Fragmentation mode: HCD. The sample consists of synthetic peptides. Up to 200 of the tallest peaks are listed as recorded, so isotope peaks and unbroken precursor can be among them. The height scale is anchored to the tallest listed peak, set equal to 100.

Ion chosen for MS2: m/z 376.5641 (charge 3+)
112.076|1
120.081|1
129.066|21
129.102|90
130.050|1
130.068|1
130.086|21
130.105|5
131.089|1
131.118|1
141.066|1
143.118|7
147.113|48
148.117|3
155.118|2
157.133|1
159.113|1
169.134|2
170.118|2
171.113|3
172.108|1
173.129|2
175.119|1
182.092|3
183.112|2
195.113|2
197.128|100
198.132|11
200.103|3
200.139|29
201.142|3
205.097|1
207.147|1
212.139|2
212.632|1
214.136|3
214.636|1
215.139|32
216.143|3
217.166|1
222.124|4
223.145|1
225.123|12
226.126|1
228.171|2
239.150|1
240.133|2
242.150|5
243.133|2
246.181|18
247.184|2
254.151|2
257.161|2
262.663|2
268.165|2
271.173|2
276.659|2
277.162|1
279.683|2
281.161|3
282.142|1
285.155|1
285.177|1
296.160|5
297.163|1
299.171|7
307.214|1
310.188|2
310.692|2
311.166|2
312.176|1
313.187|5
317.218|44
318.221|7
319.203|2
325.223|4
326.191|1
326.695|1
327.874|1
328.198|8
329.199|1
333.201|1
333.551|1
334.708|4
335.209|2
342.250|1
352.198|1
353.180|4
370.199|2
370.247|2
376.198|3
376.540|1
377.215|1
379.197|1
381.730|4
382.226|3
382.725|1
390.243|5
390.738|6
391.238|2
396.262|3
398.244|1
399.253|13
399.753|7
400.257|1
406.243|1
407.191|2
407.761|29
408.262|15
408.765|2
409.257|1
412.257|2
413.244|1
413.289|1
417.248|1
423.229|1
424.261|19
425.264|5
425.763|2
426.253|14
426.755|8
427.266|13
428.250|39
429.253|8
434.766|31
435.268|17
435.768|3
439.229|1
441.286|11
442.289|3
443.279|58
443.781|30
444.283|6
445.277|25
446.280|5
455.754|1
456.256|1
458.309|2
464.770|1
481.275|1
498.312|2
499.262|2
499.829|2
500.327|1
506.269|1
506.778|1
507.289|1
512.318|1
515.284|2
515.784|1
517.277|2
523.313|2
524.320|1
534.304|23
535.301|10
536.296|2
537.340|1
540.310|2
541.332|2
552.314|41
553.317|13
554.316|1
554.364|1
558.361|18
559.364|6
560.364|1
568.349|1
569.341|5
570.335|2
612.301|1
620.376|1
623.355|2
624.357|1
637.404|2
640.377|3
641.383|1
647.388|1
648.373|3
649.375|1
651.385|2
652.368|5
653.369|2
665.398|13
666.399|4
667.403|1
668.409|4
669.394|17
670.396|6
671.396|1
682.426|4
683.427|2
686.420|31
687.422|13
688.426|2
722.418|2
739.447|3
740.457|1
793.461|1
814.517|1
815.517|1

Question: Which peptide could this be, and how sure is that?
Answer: EIAKQLQAVK
Probability correct: 99%

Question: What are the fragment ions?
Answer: [(129.102, "y1-18"), (130.086, "y1-17"), (131.089, "y1-17 isotope"), (143.118, "internal AV-28"), (147.113, "y1"), (148.117, "y1 isotope"), (159.113, "y3^2"), (171.113, "internal AV"), (172.108, "internal QA-28"), (200.103, "internal QA"), (200.139, "internal AK"), (201.142, "internal AK isotope"), (212.632, "b4-18^2"), (215.139, "a2"), (216.143, "a2 isotope"), (223.145, "y4^2"), (225.123, "b2-18"), (226.126, "b2-18 isotope"), (228.171, "y2-18"), (242.150, "internal QL"), (243.133, "b2"), (246.181, "y2"), (247.184, "y2 isotope"), (257.161, "internal KQ"), (271.173, "y5-17^2"), (276.659, "b5-18^2"), (277.162, "b5-18^2 isotope"), (279.683, "y5^2"), (296.160, "b3-18"), (297.163, "b3-18 isotope"), (299.171, "internal QAV"), (313.187, "internal LQA"), (317.218, "y3"), (318.221, "y3 isotope"), (328.198, "internal AKQ"), (329.199, "internal AKQ isotope"), (333.201, "b6-18^2"), (333.551, "y9^3"), (370.247, "internal KQL"), (407.761, "y7^2"), (408.262, "y7^2 isotope"), (408.765, "y7^2 2nd isotope"), (412.257, "internal LQAV"), (427.266, "y4-18"), (428.250, "y4-17"), (429.253, "y4-17 isotope"), (434.766, "y8-17^2"), (435.268, "y8-17^2 isotope"), (435.768, "y8-17^2 2nd isotope"), (443.279, "y8^2"), (443.781, "y8^2 isotope"), (444.283, "y8^2 2nd isotope"), (445.277, "y4"), (446.280, "y4 isotope"), (541.332, "y5-17"), (552.314, "b5-18"), (553.317, "b5-18 isotope"), (554.316, "b5-18 2nd isotope"), (558.361, "y5"), (559.364, "y5 isotope"), (560.364, "y5 2nd isotope"), (665.398, "b6-18"), (666.399, "b6-18 isotope"), (667.403, "b6-18 2nd isotope"), (669.394, "y6-17"), (670.396, "y6-17 isotope"), (671.396, "y6-17 2nd isotope"), (686.420, "y6"), (687.422, "y6 isotope"), (688.426, "y6 2nd isotope"), (793.461, "b7-18"), (814.517, "y7"), (815.517, "y7 isotope")]